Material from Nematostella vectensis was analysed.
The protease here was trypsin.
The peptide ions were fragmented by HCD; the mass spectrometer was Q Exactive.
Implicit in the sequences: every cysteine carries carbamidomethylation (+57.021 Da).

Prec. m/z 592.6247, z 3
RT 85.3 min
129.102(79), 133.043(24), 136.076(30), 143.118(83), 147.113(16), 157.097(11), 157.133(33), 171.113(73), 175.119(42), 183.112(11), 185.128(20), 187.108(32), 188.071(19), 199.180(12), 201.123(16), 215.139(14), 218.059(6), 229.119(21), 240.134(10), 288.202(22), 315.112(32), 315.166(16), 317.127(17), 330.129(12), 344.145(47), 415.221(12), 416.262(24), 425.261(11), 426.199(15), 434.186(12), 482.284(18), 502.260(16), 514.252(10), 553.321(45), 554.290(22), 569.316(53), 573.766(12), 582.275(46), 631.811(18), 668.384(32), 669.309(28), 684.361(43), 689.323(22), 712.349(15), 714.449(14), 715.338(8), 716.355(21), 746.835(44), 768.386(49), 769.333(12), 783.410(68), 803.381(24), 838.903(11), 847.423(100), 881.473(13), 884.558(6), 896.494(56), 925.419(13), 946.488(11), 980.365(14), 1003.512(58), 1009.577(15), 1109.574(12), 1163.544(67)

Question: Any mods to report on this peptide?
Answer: No.

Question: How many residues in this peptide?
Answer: Number of residues: 15.

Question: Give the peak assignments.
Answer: 175.119 y1 +R, 288.202 y2 +I, 416.262 y3 +Q, 553.321 y4 +H, 684.361 y5 +M, 847.423 y6 +Y, 946.488 y7 +V, 1003.512 y8 +G, 502.260 y8^2, 1163.544 y9 +C, 582.275 y9^2, 631.811 y10^2 +V, 689.323 y11^2 +D, 746.835 y12^2 +D, 803.381 y13^2 +L, 838.903 y14^2 +A, 171.113 b2 +VA, 514.252 b5 +LDD, 573.766 y9-NH3^2, 143.118 a2, 129.102 internal-GV-CO, 157.097 internal-GV, 157.133 internal-AL-CO, 185.128 internal-AL, 201.123 internal-LD-CO, 218.059 internal-CG, 229.119 internal-LD, 317.127 internal-VCG, 330.129 internal-DDV, 344.145 internal-LDD, 133.043 immonium C(cam), 136.076 immonium Y

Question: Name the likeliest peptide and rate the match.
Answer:
1. VALDDVCGVYMHQIR - confident

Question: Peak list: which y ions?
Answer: y1, y2, y3, y4, y5, y6, y7, y8, y9, y10, y11, y12, y13 and y14.

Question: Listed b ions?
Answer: b2 and b5.

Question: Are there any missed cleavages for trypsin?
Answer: None.

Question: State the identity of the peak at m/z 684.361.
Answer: m/z 684.361 is identified as y5, representing the last 5 residues (MHQIR), charge 1+.